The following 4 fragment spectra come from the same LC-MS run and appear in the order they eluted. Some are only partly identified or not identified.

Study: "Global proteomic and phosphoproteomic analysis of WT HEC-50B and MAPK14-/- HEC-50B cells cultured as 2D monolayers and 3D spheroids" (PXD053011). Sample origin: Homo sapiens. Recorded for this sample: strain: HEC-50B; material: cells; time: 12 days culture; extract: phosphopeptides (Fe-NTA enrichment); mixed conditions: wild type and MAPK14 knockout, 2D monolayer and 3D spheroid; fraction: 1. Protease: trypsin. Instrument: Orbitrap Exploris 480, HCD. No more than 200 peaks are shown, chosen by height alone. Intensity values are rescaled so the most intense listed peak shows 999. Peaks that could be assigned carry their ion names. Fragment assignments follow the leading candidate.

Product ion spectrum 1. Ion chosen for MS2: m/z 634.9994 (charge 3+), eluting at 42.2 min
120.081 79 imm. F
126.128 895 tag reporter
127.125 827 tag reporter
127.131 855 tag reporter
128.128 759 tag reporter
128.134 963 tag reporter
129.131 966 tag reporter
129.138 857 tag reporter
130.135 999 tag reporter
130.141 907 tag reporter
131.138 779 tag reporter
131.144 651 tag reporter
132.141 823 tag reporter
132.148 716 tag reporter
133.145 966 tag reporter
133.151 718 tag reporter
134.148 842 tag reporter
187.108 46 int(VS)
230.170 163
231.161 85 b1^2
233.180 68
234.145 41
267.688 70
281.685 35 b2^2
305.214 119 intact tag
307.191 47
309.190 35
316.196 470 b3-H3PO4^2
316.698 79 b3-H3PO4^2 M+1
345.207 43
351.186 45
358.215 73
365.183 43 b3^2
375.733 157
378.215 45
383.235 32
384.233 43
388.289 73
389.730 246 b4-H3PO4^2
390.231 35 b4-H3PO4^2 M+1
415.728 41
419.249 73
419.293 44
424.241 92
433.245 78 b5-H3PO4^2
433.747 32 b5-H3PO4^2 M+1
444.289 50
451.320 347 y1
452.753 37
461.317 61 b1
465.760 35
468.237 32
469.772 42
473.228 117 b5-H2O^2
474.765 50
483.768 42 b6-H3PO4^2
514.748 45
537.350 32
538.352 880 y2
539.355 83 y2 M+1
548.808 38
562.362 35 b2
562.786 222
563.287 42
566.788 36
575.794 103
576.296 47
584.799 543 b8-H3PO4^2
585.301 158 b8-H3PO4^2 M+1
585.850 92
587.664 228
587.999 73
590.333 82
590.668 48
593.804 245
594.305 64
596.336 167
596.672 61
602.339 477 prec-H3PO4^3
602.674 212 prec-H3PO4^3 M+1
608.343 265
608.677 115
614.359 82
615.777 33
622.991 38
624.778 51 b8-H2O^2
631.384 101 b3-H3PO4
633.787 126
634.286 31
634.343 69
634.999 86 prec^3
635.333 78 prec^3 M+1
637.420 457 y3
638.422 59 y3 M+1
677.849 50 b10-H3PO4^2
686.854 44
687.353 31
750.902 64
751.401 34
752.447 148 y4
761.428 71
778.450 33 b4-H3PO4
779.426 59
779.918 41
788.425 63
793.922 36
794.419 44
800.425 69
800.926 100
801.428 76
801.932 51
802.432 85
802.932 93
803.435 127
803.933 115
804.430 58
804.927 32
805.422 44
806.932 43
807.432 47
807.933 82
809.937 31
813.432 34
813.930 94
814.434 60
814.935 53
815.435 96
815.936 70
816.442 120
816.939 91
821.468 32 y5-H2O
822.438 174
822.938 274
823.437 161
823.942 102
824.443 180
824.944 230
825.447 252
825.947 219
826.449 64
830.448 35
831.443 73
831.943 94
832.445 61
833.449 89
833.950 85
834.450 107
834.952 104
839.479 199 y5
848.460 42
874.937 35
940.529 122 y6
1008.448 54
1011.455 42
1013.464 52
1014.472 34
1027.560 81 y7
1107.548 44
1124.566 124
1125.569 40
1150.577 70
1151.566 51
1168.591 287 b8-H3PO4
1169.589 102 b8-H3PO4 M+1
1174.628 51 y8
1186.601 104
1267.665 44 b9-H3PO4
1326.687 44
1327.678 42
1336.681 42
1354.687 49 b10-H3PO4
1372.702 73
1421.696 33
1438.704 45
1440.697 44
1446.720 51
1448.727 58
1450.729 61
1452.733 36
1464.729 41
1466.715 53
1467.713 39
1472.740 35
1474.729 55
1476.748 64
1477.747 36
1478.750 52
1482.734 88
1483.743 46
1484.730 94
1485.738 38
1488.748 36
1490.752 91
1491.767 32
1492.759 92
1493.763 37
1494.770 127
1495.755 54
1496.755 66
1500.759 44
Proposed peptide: (+304.21)-RTS(+79.97)FSTSDVSK(+304.21) 0.95 or (+304.21)-RT(+79.97)SFSTSDVSK(+304.21) 0.05

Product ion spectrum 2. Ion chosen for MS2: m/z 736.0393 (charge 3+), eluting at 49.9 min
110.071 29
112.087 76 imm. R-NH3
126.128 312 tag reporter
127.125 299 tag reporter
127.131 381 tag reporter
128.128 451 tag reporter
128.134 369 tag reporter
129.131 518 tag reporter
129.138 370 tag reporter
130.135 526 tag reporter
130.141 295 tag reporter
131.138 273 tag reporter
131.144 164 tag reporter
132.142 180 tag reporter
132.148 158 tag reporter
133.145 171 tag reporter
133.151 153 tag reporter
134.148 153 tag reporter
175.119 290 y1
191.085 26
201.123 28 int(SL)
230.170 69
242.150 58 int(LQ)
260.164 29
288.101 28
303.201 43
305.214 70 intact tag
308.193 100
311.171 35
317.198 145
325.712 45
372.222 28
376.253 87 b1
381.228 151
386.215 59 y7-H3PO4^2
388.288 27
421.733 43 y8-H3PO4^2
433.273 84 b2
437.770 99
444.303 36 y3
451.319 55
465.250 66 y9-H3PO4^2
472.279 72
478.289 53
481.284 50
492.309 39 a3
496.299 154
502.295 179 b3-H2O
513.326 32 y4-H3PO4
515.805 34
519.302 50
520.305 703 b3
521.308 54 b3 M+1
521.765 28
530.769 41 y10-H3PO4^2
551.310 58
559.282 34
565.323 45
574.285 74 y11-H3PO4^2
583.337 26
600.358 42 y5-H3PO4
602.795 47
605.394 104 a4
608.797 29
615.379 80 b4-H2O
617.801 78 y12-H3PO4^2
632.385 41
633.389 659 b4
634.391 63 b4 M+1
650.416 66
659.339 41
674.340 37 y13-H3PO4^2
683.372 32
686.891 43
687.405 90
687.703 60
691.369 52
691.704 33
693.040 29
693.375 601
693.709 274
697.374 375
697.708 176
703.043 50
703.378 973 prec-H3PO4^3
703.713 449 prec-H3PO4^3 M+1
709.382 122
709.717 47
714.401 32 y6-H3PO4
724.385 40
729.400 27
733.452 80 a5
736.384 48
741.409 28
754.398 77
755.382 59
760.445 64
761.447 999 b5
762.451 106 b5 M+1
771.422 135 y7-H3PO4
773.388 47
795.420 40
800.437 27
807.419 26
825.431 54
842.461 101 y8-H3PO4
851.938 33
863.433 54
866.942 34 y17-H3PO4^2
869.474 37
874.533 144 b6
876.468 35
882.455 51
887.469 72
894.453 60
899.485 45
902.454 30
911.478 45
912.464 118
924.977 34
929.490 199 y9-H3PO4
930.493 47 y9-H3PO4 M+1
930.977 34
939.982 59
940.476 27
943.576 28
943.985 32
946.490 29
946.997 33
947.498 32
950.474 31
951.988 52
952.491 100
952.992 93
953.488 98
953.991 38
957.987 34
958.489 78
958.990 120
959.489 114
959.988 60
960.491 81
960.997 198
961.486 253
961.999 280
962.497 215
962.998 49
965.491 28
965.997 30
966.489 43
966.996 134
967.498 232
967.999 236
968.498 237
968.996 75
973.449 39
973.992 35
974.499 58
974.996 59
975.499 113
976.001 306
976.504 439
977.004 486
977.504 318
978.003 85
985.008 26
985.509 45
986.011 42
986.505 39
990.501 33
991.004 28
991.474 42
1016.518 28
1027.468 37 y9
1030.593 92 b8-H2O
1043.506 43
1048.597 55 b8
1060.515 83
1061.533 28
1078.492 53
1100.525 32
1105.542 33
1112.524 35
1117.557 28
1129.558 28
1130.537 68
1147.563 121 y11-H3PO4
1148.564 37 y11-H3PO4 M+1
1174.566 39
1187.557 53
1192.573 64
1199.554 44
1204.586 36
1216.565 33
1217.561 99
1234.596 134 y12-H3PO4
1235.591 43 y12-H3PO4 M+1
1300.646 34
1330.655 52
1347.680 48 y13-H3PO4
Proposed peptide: (+304.21)-AGSLQLSSMSAGNSS(+79.97)LRR 0.55 or (+304.21)-AGSLQLSSMSAGNS(+79.97)SLRR 0.45

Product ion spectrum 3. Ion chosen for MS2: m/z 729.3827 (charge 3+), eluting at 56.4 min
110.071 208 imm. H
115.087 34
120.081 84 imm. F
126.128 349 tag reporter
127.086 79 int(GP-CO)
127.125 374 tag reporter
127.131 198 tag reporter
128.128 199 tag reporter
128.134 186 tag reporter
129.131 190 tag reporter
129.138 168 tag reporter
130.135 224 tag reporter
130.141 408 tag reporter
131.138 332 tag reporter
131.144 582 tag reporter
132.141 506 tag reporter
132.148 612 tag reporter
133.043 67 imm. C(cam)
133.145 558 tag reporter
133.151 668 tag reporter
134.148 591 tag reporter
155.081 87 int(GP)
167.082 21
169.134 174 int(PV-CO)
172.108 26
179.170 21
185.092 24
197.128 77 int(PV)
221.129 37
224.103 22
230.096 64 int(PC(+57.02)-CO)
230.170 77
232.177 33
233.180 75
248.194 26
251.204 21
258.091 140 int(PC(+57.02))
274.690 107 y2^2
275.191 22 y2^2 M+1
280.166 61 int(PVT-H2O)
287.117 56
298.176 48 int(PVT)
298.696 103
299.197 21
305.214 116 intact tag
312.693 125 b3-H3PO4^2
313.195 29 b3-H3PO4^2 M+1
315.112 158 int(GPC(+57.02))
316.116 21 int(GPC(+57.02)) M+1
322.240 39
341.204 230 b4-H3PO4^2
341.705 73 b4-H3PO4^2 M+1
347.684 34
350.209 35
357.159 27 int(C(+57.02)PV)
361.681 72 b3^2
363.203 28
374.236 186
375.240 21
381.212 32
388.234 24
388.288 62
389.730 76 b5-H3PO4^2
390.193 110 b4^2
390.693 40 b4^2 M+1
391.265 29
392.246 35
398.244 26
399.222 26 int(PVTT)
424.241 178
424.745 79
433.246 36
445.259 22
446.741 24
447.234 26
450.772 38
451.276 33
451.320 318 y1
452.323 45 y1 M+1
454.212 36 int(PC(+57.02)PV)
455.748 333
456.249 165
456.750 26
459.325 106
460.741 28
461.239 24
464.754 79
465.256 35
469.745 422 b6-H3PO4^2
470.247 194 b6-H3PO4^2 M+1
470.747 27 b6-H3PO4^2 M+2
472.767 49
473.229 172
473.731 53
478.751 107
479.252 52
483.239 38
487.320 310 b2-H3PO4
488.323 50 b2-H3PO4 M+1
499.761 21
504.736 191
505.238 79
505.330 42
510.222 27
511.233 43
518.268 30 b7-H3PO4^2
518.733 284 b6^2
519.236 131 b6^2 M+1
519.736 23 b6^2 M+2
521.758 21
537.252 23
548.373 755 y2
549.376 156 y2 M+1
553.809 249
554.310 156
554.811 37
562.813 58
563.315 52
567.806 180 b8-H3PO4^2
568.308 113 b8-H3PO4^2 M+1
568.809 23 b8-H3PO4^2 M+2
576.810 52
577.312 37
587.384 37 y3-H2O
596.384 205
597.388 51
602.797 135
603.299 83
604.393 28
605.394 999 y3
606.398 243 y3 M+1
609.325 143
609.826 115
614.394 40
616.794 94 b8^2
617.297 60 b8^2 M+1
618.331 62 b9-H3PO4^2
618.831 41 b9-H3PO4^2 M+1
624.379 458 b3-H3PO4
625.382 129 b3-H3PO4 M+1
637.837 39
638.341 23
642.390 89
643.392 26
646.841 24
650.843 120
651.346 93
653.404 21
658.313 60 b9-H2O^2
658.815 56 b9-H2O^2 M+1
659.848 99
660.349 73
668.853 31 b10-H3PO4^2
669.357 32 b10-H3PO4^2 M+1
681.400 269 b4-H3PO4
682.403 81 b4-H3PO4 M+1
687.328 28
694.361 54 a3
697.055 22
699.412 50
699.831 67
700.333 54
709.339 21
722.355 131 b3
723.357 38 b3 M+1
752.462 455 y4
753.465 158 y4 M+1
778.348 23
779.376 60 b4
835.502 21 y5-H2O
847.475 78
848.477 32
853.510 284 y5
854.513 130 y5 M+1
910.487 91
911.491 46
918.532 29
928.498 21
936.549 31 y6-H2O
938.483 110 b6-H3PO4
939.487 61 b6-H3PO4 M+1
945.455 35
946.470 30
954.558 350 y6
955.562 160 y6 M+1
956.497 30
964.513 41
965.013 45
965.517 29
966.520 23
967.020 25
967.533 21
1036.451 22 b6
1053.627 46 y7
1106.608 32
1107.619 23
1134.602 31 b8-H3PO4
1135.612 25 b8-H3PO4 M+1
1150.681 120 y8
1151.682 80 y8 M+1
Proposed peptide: (+304.21)-S(+79.97)LHGPC(+57.02)PVTTFGPK(+304.21) 0.99

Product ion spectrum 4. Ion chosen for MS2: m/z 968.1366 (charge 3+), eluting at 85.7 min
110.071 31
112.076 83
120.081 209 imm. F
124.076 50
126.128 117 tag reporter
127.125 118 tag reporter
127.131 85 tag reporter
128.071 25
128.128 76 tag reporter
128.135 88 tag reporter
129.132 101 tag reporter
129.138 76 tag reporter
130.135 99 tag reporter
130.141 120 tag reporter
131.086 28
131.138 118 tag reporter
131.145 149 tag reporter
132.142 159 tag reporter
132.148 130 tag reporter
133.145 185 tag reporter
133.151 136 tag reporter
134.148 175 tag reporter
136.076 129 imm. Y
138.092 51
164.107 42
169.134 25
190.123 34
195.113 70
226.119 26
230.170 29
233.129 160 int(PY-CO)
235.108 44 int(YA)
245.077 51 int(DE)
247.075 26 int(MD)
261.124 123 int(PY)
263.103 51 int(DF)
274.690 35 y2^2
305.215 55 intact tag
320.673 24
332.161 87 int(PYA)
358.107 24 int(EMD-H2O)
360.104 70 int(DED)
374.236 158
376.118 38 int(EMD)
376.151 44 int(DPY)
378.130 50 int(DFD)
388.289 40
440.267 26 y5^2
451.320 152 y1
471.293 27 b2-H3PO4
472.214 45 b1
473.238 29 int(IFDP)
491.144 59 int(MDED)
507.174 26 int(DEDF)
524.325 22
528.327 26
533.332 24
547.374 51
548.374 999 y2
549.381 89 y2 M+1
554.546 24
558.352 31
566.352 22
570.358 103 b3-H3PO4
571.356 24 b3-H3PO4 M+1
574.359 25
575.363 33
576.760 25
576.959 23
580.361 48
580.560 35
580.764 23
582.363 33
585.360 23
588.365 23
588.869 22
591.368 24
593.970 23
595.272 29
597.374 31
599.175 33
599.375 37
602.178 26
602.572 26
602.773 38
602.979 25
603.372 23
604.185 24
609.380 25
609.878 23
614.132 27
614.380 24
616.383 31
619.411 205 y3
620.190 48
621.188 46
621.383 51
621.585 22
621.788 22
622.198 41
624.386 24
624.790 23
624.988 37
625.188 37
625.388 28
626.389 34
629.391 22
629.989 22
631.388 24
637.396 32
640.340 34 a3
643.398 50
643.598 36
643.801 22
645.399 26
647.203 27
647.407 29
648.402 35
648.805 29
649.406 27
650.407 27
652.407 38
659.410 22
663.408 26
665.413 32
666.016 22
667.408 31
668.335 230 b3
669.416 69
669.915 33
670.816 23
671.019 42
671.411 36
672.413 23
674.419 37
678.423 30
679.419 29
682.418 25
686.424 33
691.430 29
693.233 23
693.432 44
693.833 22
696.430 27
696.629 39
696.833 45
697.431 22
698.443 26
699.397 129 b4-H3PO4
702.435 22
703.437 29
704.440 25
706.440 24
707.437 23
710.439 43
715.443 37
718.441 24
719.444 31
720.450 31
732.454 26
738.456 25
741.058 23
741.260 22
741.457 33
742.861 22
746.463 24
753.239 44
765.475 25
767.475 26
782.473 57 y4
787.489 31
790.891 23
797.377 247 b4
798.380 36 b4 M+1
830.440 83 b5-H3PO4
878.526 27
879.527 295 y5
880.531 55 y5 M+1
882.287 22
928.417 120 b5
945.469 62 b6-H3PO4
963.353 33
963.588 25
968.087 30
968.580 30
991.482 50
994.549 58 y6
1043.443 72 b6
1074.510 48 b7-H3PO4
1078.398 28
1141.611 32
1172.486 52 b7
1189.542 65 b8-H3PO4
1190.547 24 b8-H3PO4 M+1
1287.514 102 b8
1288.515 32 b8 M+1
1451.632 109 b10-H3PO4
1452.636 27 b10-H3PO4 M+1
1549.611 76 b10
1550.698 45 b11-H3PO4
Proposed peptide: (+304.21)-S(+79.97)PVEMDEDFDVIFDPYAPK(+304.21) 0.90